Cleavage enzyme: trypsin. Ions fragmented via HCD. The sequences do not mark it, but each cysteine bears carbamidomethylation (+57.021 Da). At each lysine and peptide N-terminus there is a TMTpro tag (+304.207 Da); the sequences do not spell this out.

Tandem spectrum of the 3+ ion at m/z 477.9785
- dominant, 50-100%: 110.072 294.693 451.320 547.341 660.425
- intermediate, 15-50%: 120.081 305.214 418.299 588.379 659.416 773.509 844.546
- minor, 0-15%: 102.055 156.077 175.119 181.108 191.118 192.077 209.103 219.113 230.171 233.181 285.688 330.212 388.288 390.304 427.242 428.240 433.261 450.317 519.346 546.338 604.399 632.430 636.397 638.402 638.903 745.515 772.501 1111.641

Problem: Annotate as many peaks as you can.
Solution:
y1: 451.320
y2: 588.379
y2^2: 294.693
y3: 659.416
y3^2: 330.212
y4: 772.501
b1: 418.299
b2: 547.341
b3: 660.425
b4: 773.509
b5: 844.546
a1: 390.304
a2: 519.346
a3: 632.430
a4: 745.515
internal AH-28: 181.108
internal AH: 209.103
Imm-E: 102.055
Imm-H: 110.072
tag ion: 305.214

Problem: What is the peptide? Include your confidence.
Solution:
- IELLAHK	99%

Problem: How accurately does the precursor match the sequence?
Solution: Compared with the calculated m/z (477.9775), the error amounts to +2.1 ppm.

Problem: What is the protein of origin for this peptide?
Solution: Sialate O-acetylesterase (SIAE, Q9HAT2, Homo sapiens), residues 412 to 418.